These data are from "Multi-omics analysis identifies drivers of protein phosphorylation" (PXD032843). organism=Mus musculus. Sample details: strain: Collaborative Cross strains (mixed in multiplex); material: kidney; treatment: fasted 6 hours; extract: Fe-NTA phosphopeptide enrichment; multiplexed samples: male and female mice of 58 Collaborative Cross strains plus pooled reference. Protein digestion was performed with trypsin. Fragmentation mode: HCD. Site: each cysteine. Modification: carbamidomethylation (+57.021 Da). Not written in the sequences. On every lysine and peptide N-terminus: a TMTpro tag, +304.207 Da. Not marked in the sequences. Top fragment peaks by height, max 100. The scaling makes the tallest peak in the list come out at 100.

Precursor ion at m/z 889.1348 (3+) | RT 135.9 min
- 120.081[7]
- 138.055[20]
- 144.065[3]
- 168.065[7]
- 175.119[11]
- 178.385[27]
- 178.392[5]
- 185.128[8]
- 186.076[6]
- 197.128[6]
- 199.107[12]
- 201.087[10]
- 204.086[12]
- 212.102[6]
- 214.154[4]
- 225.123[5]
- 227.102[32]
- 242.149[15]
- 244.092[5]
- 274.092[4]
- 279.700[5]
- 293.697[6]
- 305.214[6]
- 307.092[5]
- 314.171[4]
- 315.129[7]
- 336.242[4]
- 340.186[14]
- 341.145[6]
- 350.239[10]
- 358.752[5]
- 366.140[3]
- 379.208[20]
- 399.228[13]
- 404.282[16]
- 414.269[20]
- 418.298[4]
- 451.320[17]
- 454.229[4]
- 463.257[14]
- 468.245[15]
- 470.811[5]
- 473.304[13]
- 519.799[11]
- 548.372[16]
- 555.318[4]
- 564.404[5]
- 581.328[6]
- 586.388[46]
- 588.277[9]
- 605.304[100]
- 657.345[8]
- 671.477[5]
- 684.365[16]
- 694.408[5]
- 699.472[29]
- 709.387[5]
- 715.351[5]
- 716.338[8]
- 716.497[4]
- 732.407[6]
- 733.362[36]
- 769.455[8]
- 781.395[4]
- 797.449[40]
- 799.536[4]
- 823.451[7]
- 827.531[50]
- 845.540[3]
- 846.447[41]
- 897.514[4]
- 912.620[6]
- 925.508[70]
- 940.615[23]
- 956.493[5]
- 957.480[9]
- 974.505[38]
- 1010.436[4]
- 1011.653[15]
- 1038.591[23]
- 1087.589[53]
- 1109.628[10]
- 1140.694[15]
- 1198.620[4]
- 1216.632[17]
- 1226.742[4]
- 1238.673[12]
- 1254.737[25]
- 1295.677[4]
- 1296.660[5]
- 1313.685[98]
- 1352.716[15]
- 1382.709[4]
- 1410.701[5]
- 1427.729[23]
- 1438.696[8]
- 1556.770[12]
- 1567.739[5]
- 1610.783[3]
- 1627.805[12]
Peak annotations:
| m/z | ion |
|---|---|
| 175.119 | y1 +R |
| 379.208 | y3 +GF |
| 605.304 | y5 +PE |
| 733.362 | y6 +Q |
| 846.447 | y7 +L |
| 974.505 | y8 +Q |
| 1087.589 | y9 +L |
| 1216.632 | y10 +E |
| 1313.685 | y11 +P |
| 657.345 | y11²⁺ |
| 1427.729 | y12 +N |
| 1556.770 | y13 +E |
| 1627.805 | y14 +A |
| 404.282 | b1 +V |
| 684.365 | b3 +S(ph)L |
| 797.449 | b4 +L |
| 925.508 | b5 +Q |
| 1038.591 | b6 +I |
| 1109.628 | b7 +A |
| 1238.673 | b8 +E |
| 1352.716 | b9 +N |
| 588.277 | y5-NH3 |
| 715.351 | y6-H2O |
| 716.338 | y6-NH3 |
| 956.493 | y8-H2O |
| 957.480 | y8-NH3 |
| 1198.620 | y10-H2O |
| 1295.677 | y11-H2O |
| 1296.660 | y11-NH3 |
| 1410.701 | y12-NH3 |
| 1610.783 | y14-NH3 |
| 473.304 | b2-H3PO4 |
| 586.388 | b3-H3PO4 |
| 699.472 | b4-H3PO4 |
| 827.531 | b5-H3PO4 |
| 940.615 | b6-H3PO4 |
| 1011.653 | b7-H3PO4 |
| 1140.694 | b8-H3PO4 |
| 1254.737 | b9-H3PO4 |
| 769.455 | a4 |
| 897.514 | a5 |
| 185.128 | IA internal |
| 199.107 | PE-CO internal |
| 201.087 | AE internal |
| 212.102 | NP internal |
| 214.154 | LQ-CO internal |
| 227.102 | PE internal |
| 242.149 | LQ internal |
| 244.092 | EN internal |
| 314.171 | IAE internal |
| 315.129 | AEN internal |
| 340.186 | PEL internal |
| 341.145 | ENP internal |
| 454.229 | NPEL internal |
| 468.245 | PELQ internal |
| 581.328 | PELQL internal |
| 709.387 | PELQLQ internal |
| 120.081 | F immonium |
| 305.214 | tag ion |
Top hit: VS(ph)LLQIAENPELQLQPEGFR
Confidence: very strong, 99%
Mods: phosphorylation on S2
Theoretical neutral mass: 2664.3849 Da
Matched intensity: 78%
Cleavages seen: 16 of 19
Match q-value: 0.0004
From protein: Kelch domain-containing protein 7A (Klhdc7a, A2APT9)
Position in protein: 360-379
Protein's organism: Mus musculus
Residues whose order the peaks leave open: S2-L3, P16-E17, G18-F19